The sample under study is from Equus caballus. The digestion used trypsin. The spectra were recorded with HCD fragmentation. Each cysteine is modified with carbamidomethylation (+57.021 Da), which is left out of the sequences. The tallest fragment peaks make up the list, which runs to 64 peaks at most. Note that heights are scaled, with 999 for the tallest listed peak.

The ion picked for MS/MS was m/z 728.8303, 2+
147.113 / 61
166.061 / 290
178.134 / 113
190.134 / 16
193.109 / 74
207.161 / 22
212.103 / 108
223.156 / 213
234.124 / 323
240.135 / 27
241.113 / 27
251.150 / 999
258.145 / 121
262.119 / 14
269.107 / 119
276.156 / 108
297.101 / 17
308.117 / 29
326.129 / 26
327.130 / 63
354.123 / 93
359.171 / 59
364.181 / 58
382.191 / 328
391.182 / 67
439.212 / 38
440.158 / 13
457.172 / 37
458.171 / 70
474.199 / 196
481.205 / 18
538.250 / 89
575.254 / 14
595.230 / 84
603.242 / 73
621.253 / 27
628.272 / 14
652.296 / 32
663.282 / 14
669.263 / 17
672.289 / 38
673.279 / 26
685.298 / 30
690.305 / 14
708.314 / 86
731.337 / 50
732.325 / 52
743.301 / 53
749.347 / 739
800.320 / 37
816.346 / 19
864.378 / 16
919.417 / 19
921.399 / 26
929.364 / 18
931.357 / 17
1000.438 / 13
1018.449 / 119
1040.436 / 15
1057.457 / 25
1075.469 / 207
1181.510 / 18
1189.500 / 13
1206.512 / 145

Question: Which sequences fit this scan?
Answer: LHMGPGDPNFDEK [0.99]

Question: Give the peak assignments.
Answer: 251.150 = b2, 749.347 = y6, 382.191 = b3, 234.124 = int. NF-CO, 223.156 = a2, 1075.469 = y10, 474.199 = int. DPNF, 1206.512 = y11, 258.145 = y2-H2O, 1018.449 = y9, 269.107 = int. HM, 212.103 = int. PN, 276.156 = y2, 538.250 = y4, 708.314 = b7, 603.242 = int. PNFDE, 391.182 = y3, 327.130 = int. DPN, 147.113 = y1, 359.171 = int. PNF, 364.181 = b3-H2O, 732.325 = y6-NH3, 731.337 = y6-H2O, 439.212 = b4, 672.289 = y12^2+, 652.296 = y5, 241.113 = int. HM-CO, 326.129 = int. HMG, 921.399 = y8, 1057.457 = y10-H2O, 919.417 = b9, 481.205 = int. PGDPN, 1181.510 = b11, 864.378 = y7, 690.305 = b7-H2O, 663.282 = y12-H2O^2+, 628.272 = int. PGDPNF, 262.119 = int. NF, 1000.438 = y9-H2O

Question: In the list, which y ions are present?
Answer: y1, y2, y3, y4, y5, y6, y7, y8, y9, y10, y11 and y12.